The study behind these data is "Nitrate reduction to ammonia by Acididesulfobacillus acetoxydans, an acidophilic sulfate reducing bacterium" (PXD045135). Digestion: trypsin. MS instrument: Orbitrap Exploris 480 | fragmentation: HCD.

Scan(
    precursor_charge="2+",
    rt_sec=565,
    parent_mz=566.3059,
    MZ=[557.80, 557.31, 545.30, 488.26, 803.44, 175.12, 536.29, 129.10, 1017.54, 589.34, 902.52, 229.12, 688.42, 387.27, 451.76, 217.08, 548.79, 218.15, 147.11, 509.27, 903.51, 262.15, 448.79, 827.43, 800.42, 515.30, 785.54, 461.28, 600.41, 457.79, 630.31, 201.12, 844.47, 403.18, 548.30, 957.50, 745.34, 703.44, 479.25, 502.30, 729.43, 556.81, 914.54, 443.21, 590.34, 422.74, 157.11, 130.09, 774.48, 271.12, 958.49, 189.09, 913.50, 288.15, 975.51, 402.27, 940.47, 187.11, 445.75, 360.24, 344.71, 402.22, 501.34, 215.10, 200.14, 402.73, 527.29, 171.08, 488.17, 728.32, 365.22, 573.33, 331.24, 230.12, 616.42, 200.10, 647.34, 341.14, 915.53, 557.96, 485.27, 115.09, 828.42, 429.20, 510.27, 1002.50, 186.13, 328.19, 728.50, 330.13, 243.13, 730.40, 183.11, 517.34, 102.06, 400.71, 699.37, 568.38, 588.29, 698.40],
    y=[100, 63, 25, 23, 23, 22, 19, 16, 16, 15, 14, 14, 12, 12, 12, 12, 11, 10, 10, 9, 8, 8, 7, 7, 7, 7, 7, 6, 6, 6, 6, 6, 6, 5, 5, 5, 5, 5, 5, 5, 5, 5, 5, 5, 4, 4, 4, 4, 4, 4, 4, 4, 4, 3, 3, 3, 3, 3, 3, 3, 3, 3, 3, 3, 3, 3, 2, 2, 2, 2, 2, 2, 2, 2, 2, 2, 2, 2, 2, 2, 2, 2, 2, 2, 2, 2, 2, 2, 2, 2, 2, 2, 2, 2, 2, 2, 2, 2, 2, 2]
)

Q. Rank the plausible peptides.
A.
1. MRDARDVLR [0.90]

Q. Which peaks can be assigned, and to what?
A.
- y1 +R, 175.12
- y3 +VL, 387.27
- y4 +D, 502.30
- y6 +AR, 729.43
- y6++, 365.22
- y7 +D, 844.47
- y7++, 422.74
- b2 +MR, 288.15
- b3 +D, 403.18
- b5 +AR, 630.31
- b6 +D, 745.34
- b8 +VL, 957.50
- b8++, 479.25
- y1-H2O, 157.11
- y4-NH3, 485.27
- y7-NH3, 827.43
- b2-NH3, 271.12
- b6-NH3, 728.32
- b8-NH3, 940.47
- prec-H2O++, 557.31
- prec-NH3++, 557.80
- internal DVL, 328.19
Probably co-isolated: TDEGKVVAIAK, 2+, precursor 565.83. Ions: y1 147.11, b2 217.08, y2 218.15, y3 331.24, y4 402.27, y5 501.34, y6 600.41, b8 800.42, b9 913.50